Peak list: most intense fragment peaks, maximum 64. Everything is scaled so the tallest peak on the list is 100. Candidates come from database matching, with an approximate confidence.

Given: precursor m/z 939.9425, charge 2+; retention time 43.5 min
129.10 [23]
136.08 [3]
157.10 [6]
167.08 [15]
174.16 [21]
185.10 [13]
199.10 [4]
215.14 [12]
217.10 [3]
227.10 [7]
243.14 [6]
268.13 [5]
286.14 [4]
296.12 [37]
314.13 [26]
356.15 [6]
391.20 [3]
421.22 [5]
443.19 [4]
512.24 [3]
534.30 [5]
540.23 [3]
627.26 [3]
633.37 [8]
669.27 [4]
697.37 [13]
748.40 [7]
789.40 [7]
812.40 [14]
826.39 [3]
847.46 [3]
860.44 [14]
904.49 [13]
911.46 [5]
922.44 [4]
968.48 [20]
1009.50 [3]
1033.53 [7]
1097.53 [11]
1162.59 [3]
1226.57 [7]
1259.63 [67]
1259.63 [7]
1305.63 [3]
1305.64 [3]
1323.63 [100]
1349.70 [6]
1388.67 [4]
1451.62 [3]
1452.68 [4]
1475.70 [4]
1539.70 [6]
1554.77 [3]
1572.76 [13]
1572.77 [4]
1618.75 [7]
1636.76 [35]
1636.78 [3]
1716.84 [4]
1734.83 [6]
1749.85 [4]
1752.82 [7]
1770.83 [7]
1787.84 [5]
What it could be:
  ELPSEPEEGVDYLVM[+15.9949]R: 99%
Modified residues: oxidation on M15 | Chemical formula: C81H127N19O30S | Calculated monoisotopic mass: 1877.8717 Da | Intensity explained: 58% | Bonds covered: 12 of 15
Fragment assignments:
129.10 [23] ?
136.08 [3] Imm-Y
157.10 [6] ?
167.08 [15] ?
174.16 [21] ?
185.10 [13] ?
199.10 [4] ?
215.14 [12] a2
217.10 [3] ?
227.10 [7] ?
243.14 [6] b2
268.13 [5] ?
286.14 [4] int(EGV)
296.12 [37] int(PSE-18)
314.13 [26] int(PSE)
356.15 [6] ?
391.20 [3] ?
421.22 [5] y3
443.19 [4] ?
512.24 [3] int(PEEGV)
534.30 [5] ?
540.23 [3] int(PSEPE)
627.26 [3] int(PEEGVD)
633.37 [8] ?
669.27 [4] int(PSEPEE)
697.37 [13] y5
748.40 [7] y6-64
789.40 [7] ?
812.40 [14] y6
826.39 [3] ?
847.46 [3] ?
860.44 [14] ?
904.49 [13] y8-64
911.46 [5] y7
922.44 [4] ?
968.48 [20] y8
1009.50 [3] ?
1033.53 [7] y9-64
1097.53 [11] y9
1162.59 [3] ?
1226.57 [7] y10
1259.63 [67] ?
1259.63 [7] y11-64
1305.63 [3] y11-18
1305.64 [3] ?
1323.63 [100] y11
1349.70 [6] ?
1388.67 [4] y12-64
1451.62 [3] ?
1452.68 [4] y12
1475.70 [4] y13-64
1539.70 [6] y13
1554.77 [3] ?
1572.76 [13] y14-64
1572.77 [4] ?
1618.75 [7] y14-18
1636.76 [35] y14
1636.78 [3] ?
1716.84 [4] ?
1734.83 [6] ?
1749.85 [4] y15
1752.82 [7] ?
1770.83 [7] ?
1787.84 [5] ?

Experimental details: Digest: trypsin.